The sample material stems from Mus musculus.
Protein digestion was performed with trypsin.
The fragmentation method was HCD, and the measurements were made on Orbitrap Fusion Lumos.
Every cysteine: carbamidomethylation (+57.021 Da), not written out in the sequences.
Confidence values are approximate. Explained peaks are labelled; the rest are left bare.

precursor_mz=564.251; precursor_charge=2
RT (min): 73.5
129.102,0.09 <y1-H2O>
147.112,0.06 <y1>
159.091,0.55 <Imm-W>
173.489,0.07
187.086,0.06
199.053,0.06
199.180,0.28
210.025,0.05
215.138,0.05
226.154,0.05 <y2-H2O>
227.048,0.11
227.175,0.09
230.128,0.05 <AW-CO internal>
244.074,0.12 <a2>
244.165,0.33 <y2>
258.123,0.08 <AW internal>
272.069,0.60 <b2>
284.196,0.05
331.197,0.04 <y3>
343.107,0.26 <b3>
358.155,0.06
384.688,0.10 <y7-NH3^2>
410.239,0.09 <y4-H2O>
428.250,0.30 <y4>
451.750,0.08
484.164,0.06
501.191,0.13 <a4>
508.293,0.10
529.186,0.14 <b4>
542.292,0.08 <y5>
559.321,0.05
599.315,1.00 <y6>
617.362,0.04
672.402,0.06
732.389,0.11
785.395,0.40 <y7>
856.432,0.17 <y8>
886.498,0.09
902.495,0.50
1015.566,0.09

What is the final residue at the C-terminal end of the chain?
Lysine, written K.

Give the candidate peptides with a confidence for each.
CQ(-nh3)AWGNPSPK, 90%